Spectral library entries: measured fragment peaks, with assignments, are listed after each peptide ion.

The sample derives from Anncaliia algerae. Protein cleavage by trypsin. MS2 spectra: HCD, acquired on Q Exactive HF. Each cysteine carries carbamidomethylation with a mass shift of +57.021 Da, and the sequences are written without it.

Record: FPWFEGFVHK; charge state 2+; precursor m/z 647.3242
110.0714 837 Imm-H
114.2464 82
120.0810 999 Imm-F
125.0711 289
129.1022 357 y1-H2O
130.0857 188 y1-NH3
136.0759 181
147.1131 363 y1
156.0764 162
159.0915 860 Imm-W
162.0782 78
175.1199 82
187.1443 107
197.1284 76
206.8473 71
217.1336 696 a2
237.1343 107 internal-VH
245.1284 439 b2
256.1446 524 internal-PW-CO
262.1145 86
263.1395 71
266.1616 414 y2-H2O
271.0771 74
284.1386 822 internal-PW
284.1715 720 y2
289.1332 100
306.1599 161
383.2408 214 y3
431.2071 257 b3
435.4972 78
535.2556 74
558.1808 88
560.2532 103 internal-PWFE
569.3160 110
573.7878 331 y9^2+
580.2789 112
587.3289 272 y5
588.3397 83
716.3698 248 y6
717.3458 194
810.9520 114
863.4413 713 y7
903.4169 92
1049.5209 376 y8
1050.5153 377 y8 M+1
Estimated probability: 0.99

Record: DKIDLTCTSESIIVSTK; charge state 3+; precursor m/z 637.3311
102.0559 329 Imm-E
110.0714 190
120.0810 712
129.1023 898 y1-H2O
130.0862 371 y1-NH3
133.0429 536 Imm-C(cam)
136.0757 600
147.1131 549 y1
153.0664 208
171.0763 282
173.1286 395
185.1664 210
199.1816 206
200.1389 151
201.1224 285
202.3704 139
215.1395 180
216.2744 502
217.0826 249
226.1182 335 b2-H2O
244.1322 176 b2
248.1597 242 y2
258.1463 167
262.0862 213
335.1939 836 y3
357.2145 198 b3
404.9412 999
418.1604 206
425.2328 192
434.2616 500 y4
472.2388 297 b4
498.9277 522
510.8643 171
547.3441 634 y5
550.2737 202
585.3284 387 b5
585.4405 180
603.0533 191
661.4329 202
668.3553 253 b6-H2O
672.3884 238
686.3682 324 b6
709.3922 229
747.4622 571 y7
810.4377 181
876.5014 313 y8
963.5411 298 y9
1064.5629 230 y10
Estimated probability: 0.99

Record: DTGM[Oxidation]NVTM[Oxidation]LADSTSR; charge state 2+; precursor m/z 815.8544
109.7416 264
119.1115 281
129.1027 426
137.2528 299
211.2482 337
216.7020 557
256.0926 351 b3-H2O
256.7253 313
274.1056 347 b3
288.1107 323
344.2970 344
410.7247 331
418.9005 321
421.1387 452 b4
435.1153 330
449.1754 353
450.2314 999 y4
565.2538 486 y5
636.2905 764 y6
749.3806 343 y7
896.4078 591 y8
933.4615 937 y9-CH4SO
997.4624 870 y9
1146.5587 486
1648.4343 352
Estimated probability: 0.99

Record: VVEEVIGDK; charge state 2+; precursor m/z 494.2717
102.0555 27 Imm-E
110.0717 23
120.0804 60
129.1022 163 y1-H2O
130.0499 22
130.0863 58 y1-NH3
136.0761 44
141.0650 23
147.1128 122 y1
169.0606 19
171.1491 999 a2
175.1185 62
177.1016 23
183.1125 33
185.4903 17
187.1444 29
197.1286 31
199.1438 281 b2
201.1231 59 internal-VE-CO
213.1584 19 internal-VI
216.6524 23
216.6724 45
229.1181 51 internal-VE
244.1291 22 y2-H2O
259.0920 93 internal-EE
262.1395 72 y2
283.1044 95
286.1395 32 internal-IGD
303.8705 17
312.1536 31
319.1612 335 y3
340.1505 59 internal-VEE-H2O
346.1693 20
358.1623 161 internal-VEE
363.1970 81
368.1942 54
414.2296 22 y4-H2O
425.2405 18
432.2439 260 y4
457.2302 50 b4
462.2670 145
485.2764 73
531.3162 89 y5
575.3481 101
622.8484 21
660.3543 131 y6
688.4362 26
722.5462 20
771.3854 82 y7-H2O
789.3973 495 y7
859.4940 24
888.4607 102 y8
Estimated probability: 0.99

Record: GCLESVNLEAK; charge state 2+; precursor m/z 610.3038
101.0711 40
110.0712 37
118.0519 28
120.0810 251
129.1022 129 y1-H2O
130.0861 36 y1-NH3
133.0432 72 Imm-C(cam)
133.8891 26
136.0755 99
147.0576 33
147.1124 60 y1
149.0448 47
162.0213 64
164.0173 26
167.0549 40
171.1133 48
175.1198 37
179.0482 259
181.0445 75
183.1133 32
185.1644 59
187.1082 36
187.1442 45
190.0643 33 a2
191.1177 240
201.0330 78
201.1227 43 y2-NH3
216.4201 86
218.0590 238 b2
218.1500 41 y2
219.1122 242
221.0842 107
239.0939 164
240.1344 94
249.1582 53
277.1158 35
280.0955 90
282.0912 69
285.0104 136
299.0608 157
312.1777 49
331.1447 34 b3
333.1007 33
337.1907 30
347.1909 39 y3
348.1542 78
355.0693 999
415.0349 55
418.9924 74
440.8454 45
574.3160 69 y5
689.2916 33
760.4148 66 y7
788.3365 33
871.4508 42 y8-H2O
889.4549 69 y8
890.4466 31
1002.5439 55 y9
Estimated probability: 0.99

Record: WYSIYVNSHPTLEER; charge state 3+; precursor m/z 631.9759
101.0715 189
102.0550 112 Imm-E
110.0714 494 Imm-H
120.0808 244
129.1020 347
130.0650 289
130.0858 93
132.0796 127
136.0758 599 Imm-Y
143.1179 110
147.1129 221
156.0803 102
159.0762 234
159.0918 787 Imm-W
169.1333 88
170.0597 463
173.1289 296
175.1188 293 y1
199.1805 245
200.1384 164
201.1237 234
223.1567 132
225.0974 106
226.0823 223
228.1362 96
235.1447 163
243.1094 90
244.0904 111
244.1656 691
249.1611 142
250.1215 188
251.1499 181
260.1072 201
276.1677 125
277.1313 103
303.5809 120
304.1613 295 y2
305.1290 545
322.1542 687 a2
331.0197 99
333.1217 164
337.1136 122
341.2190 123
346.1765 121
350.1475 106 b2
354.1405 394
364.1863 243 y6-NH3^2+
372.1516 78
402.1464 110
406.6388 96
441.2241 112 y7^2+
470.2626 179
630.3437 236
647.3294 123 y5
672.8279 308 y11^2+
673.3399 91
744.3868 999 y6
772.8939 135 y13^2+
777.4137 309
881.4440 202 y7
968.4786 149 y8
1082.5186 351 y9
1181.5599 132
1344.6299 99 y11
Estimated probability: 0.99